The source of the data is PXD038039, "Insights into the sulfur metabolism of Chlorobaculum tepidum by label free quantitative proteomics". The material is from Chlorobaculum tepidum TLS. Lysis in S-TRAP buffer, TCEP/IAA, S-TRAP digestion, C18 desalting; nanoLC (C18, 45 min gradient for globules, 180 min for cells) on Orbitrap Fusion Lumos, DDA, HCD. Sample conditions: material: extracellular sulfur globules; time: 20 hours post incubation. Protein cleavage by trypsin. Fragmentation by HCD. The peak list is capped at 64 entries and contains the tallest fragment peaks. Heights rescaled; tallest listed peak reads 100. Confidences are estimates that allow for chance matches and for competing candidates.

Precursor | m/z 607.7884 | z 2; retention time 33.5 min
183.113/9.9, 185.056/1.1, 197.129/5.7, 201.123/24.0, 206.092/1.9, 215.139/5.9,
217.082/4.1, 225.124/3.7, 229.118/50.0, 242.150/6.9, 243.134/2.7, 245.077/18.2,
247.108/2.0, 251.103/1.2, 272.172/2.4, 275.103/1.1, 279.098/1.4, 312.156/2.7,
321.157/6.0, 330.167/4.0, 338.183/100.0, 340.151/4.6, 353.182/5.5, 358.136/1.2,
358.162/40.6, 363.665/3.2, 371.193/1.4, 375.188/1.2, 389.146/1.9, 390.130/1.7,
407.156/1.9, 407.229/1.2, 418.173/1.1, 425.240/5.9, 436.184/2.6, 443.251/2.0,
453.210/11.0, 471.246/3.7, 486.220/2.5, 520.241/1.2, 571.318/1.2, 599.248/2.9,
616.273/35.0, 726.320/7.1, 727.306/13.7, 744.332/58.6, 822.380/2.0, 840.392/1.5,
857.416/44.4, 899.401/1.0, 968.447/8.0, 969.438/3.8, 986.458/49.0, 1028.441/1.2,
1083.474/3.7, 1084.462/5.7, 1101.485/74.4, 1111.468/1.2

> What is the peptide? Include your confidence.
{"IDELQYDYR": 0.99}

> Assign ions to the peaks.
338.183,y2+
1101.485,y8+
744.332,y5+
229.118,b2+
986.458,y7+
857.416,y6+
358.162,b3+
616.273,y4+
201.123,a2+
245.077,int. DE
727.306,y5-NH3+
453.210,y3+
968.447,y7-H2O+
726.320,y5-H2O+
242.150,int. LQ
321.157,y2-NH3+
215.139,int. EL-CO
1084.462,y8-NH3+
353.182,int. ELQ-H2O
340.151,b3-H2O+
217.082,int. DE-CO
330.167,a3+
969.438,y7-NH3+
1083.474,y8-H2O+
225.124,int. EL-H2O
471.246,b4+
363.665,y5-H2O++
599.248,y4-NH3+
243.134,int. EL
436.184,y3-NH3+
486.220,int. DELQ
443.251,a4+
407.156,int. QYD
840.392,y6-NH3+
371.193,int. ELQ
279.098,int. YD
251.103,int. YD-CO
520.241,int. LQYD

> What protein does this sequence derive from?
Outer membrane lipoprotein BamD-like domain-containing protein (CT0640, Q8KEP6), residues 58 to 66.